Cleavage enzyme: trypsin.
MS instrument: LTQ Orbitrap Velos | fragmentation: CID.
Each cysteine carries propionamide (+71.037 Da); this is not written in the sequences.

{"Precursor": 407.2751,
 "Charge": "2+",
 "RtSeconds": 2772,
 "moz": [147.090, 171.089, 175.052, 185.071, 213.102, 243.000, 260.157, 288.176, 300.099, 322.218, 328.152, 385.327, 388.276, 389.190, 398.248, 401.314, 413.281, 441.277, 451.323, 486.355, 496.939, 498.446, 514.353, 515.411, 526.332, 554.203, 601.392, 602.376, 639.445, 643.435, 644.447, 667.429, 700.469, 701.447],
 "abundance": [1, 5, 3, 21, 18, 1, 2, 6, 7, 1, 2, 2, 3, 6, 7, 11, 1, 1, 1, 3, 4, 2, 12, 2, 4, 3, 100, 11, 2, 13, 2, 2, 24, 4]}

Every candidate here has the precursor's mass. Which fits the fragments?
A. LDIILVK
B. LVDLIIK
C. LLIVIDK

Answer: B (LVDLIIK).

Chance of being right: 0.99
Assigned peaks: 413.281 a4+; 441.277 b4+; 486.355 y4+; 601.392 y5+; 639.445 a6+; 667.429 b6+; 700.469 y6+